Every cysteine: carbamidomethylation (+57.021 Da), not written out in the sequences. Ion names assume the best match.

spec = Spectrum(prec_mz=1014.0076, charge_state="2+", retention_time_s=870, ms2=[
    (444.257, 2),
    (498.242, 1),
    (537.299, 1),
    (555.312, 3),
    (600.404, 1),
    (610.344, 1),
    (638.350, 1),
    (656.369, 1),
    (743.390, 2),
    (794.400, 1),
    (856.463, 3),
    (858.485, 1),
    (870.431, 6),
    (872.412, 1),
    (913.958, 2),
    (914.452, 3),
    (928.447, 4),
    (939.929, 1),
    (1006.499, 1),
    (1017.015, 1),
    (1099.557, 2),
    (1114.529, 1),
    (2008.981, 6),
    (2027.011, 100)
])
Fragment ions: 444.257 y4 | 928.447 y9 | 1114.529 y11 | 870.431 y18++ | 913.958 y19++ | 555.312 b6 | 656.369 b7 | 743.390 b8 | 856.463 b9 | 1099.557 b12 | 537.299 b6-H2O | 638.350 b7-H2O | 2027.011 prec
Proposed sequence: LSSPGITSIGAN(deam)NQGANPTAR
Confidence: 0.85
Chemical formula: C83H139N27O32 | Monoisotopic mass: 2026.0079 Da | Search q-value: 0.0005 | Organism: Akkermansia muciniphila | Residues whose order the peaks leave open: L1-S2, P4-I6, A11-N12, N13-N17, P18-R21

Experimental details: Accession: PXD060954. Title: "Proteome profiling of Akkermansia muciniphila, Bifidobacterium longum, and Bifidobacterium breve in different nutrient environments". Sample organism: Akkermansia muciniphila ATCC BAA-835. Conditions of this sample: strain: ATCC BAA-835; treatment: monoculture; medium: BHI base medium; material: cell pellet; time: 24 h. The proteins underwent trypsin digestion. Acquisition was done on timsTOF Pro.